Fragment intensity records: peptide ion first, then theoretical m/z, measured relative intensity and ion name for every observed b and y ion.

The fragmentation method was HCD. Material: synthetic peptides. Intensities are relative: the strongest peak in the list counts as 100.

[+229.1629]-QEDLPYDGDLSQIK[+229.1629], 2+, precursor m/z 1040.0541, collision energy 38
{"mz": 358.2288, "int": 27} [b1]
{"mz": 376.2757, "int": 45} [y1]
{"mz": 487.2714, "int": 16} [b2]
{"mz": 489.3598, "int": 16} [y2]
{"mz": 602.2983, "int": 100} [b3]
{"mz": 617.4184, "int": 7} [y3]
{"mz": 704.4504, "int": 9} [y4]
{"mz": 715.3824, "int": 21} [b4]
{"mz": 812.4351, "int": 2} [b5]
{"mz": 817.5345, "int": 9} [y5]
{"mz": 932.5614, "int": 1} [y6]
{"mz": 975.4985, "int": 2} [b6]
{"mz": 989.5829, "int": 9} [y7]
{"mz": 1090.5254, "int": 7} [b7]
{"mz": 1104.6099, "int": 2} [y8]
{"mz": 1262.5739, "int": 4} [b9]
{"mz": 1364.7260, "int": 4} [y10]

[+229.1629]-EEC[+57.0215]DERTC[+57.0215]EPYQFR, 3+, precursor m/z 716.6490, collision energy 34
{"mz": 175.1190, "int": 11} [y1]
{"mz": 322.1874, "int": 2} [y2]
{"mz": 355.6847, "int": 2} [y5^2+]
{"mz": 359.2128, "int": 4} [b1]
{"mz": 450.2459, "int": 1} [y3]
{"mz": 488.2554, "int": 4} [b2]
{"mz": 524.7320, "int": 4} [b6^2+]
{"mz": 613.3093, "int": 1} [y4]
{"mz": 628.7957, "int": 9} [y9^2+]
{"mz": 648.2861, "int": 3} [b3]
{"mz": 655.2711, "int": 2} [b8^2+]
{"mz": 693.3170, "int": 100} [y10^2+]
{"mz": 710.3621, "int": 19} [y5]
{"mz": 719.7924, "int": 16} [b9^2+]
{"mz": 763.3130, "int": 46} [b4]
{"mz": 768.3188, "int": 2} [b10^2+]
{"mz": 830.8458, "int": 2} [y12^2+]
{"mz": 839.4046, "int": 2} [y6]
{"mz": 849.8505, "int": 5} [b11^2+]
{"mz": 892.3556, "int": 3} [b5]
{"mz": 895.3671, "int": 2} [y13^2+]
{"mz": 913.8798, "int": 5} [b12^2+]
{"mz": 987.4140, "int": 3} [b13^2+]
{"mz": 999.4353, "int": 2} [y7]
{"mz": 1100.4829, "int": 2} [y8]

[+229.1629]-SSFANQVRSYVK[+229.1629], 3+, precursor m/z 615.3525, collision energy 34
{"mz": 317.2022, "int": 30} [b1]
{"mz": 376.2757, "int": 100} [y1]
{"mz": 404.2343, "int": 20} [b2]
{"mz": 441.2740, "int": 11} [y5^2+]
{"mz": 475.3441, "int": 69} [y2]
{"mz": 490.8082, "int": 13} [y6^2+]
{"mz": 551.3027, "int": 43} [b3]
{"mz": 554.8375, "int": 15} [y7^2+]
{"mz": 560.3090, "int": 57} [b8^2+]
{"mz": 611.8589, "int": 7} [y8^2+]
{"mz": 622.3398, "int": 58} [b4]
{"mz": 638.4075, "int": 46} [y3]
{"mz": 647.3774, "int": 15} [y9^2+]
{"mz": 685.3568, "int": 13} [b10^2+]
{"mz": 720.9117, "int": 28} [y10^2+]
{"mz": 725.4395, "int": 88} [y4]
{"mz": 734.8909, "int": 31} [b11^2+]
{"mz": 736.3827, "int": 40} [b5]
{"mz": 764.4277, "int": 38} [y11^2+]

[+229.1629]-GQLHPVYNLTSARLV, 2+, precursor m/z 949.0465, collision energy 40
{"mz": 231.1703, "int": 4} [y2]
{"mz": 287.1917, "int": 27} [b1]
{"mz": 415.2502, "int": 100} [b2]
{"mz": 458.3085, "int": 5} [y4]
{"mz": 512.7925, "int": 6} [b7^2+]
{"mz": 528.3343, "int": 51} [b3]
{"mz": 545.3406, "int": 3} [y5]
{"mz": 569.8140, "int": 7} [b8^2+]
{"mz": 626.3560, "int": 3} [b9^2+]
{"mz": 646.3882, "int": 4} [y6]
{"mz": 665.3932, "int": 32} [b4]
{"mz": 759.4723, "int": 3} [y7]
{"mz": 861.5144, "int": 5} [b6]
{"mz": 873.5153, "int": 4} [y8]
{"mz": 1036.5786, "int": 5} [y9]
{"mz": 1135.6470, "int": 4} [y10]
{"mz": 1232.6997, "int": 31} [y11]
{"mz": 1369.7587, "int": 6} [y12]

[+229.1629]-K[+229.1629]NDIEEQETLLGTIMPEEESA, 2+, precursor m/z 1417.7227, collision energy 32
{"mz": 177.0870, "int": 4} [y2]
{"mz": 587.4281, "int": 6} [b1]
{"mz": 661.2675, "int": 100} [y6]
{"mz": 701.4710, "int": 5} [b2]
{"mz": 792.3080, "int": 40} [y7]
{"mz": 816.4980, "int": 20} [b3]
{"mz": 829.9537, "int": 74} [b10^2+]
{"mz": 886.4957, "int": 69} [b11^2+]
{"mz": 915.0065, "int": 40} [b12^2+]
{"mz": 929.5820, "int": 7} [b4]
{"mz": 965.5303, "int": 55} [b13^2+]
{"mz": 1022.0723, "int": 16} [b14^2+]
{"mz": 1058.6246, "int": 9} [b5]
{"mz": 1087.5925, "int": 21} [b15^2+]
{"mz": 1187.6672, "int": 9} [b6]
{"mz": 1200.6403, "int": 4} [b17^2+]
{"mz": 1315.7258, "int": 9} [b7]
{"mz": 1444.7684, "int": 10} [b8]
{"mz": 1545.8160, "int": 5} [b9]
{"mz": 1658.9001, "int": 6} [b10]
{"mz": 1771.9843, "int": 9} [b11]

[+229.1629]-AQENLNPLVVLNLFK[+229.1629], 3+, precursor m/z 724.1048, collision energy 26
{"mz": 376.2757, "int": 35} [y1]
{"mz": 481.8155, "int": 2} [y6^2+]
{"mz": 523.3442, "int": 100} [y2]
{"mz": 636.4282, "int": 38} [y3]
{"mz": 672.3514, "int": 6} [b4]
{"mz": 750.4711, "int": 79} [y4]
{"mz": 785.4355, "int": 10} [b5]
{"mz": 863.5552, "int": 32} [y5]
{"mz": 899.4784, "int": 73} [b6]
{"mz": 962.6236, "int": 27} [y6]
{"mz": 1061.6920, "int": 14} [y7]
{"mz": 1109.6152, "int": 8} [b8]
{"mz": 1208.6836, "int": 16} [b9]
{"mz": 1307.7521, "int": 5} [b10]

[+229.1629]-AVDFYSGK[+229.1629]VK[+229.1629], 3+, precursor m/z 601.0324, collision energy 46
{"mz": 301.2073, "int": 65} [b1]
{"mz": 376.2757, "int": 55} [y1]
{"mz": 400.2757, "int": 23} [b2]
{"mz": 445.3154, "int": 2} [y4^2+]
{"mz": 475.3441, "int": 20} [y2]
{"mz": 488.8314, "int": 5} [y5^2+]
{"mz": 515.3027, "int": 100} [b3]
{"mz": 570.3631, "int": 4} [y6^2+]
{"mz": 643.8973, "int": 7} [y7^2+]
{"mz": 662.3711, "int": 24} [b4]
{"mz": 663.8765, "int": 3} [b8^2+]
{"mz": 701.4108, "int": 3} [y8^2+]
{"mz": 825.4344, "int": 10} [b5]
{"mz": 889.6235, "int": 4} [y4]
{"mz": 912.4664, "int": 6} [b6]
{"mz": 969.4879, "int": 4} [b7]
{"mz": 976.6555, "int": 7} [y5]
{"mz": 1139.7189, "int": 3} [y6]